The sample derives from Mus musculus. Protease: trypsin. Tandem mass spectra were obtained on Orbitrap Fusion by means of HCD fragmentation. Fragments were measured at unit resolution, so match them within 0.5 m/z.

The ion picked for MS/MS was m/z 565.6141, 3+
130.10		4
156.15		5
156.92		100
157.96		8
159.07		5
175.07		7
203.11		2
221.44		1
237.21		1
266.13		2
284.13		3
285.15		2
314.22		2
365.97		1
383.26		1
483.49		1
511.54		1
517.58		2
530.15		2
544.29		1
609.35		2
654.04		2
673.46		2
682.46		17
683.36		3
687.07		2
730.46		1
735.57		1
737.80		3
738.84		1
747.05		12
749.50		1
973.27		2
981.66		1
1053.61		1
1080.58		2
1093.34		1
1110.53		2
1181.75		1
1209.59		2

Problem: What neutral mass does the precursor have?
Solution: 1693.820 Da, which is the difference m/z − 1.00728 multiplied by 3.

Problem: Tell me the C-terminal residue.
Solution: Lysine [K].

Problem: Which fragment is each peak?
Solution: 284.13 = y2 | 654.04 = y10++ | 682.46 = y11++ | 747.05 = y12++ | 203.11 = b2 | 130.10 = y1-NH3 | 737.80 = y12-H2O++ | 175.07 = a2

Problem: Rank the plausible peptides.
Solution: DSEGSWFRSLFVHK (confident)

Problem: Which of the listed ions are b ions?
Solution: b2.

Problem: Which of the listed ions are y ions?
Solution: y2, y10, y11 and y12.

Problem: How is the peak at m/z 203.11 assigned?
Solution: m/z 203.11 is assigned as b2, that is, the first 2 residues (DS), charge 1+.

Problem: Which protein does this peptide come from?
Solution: Protein NipSnap homolog 1 (Nipsnap1, O55125), residues 38 to 51.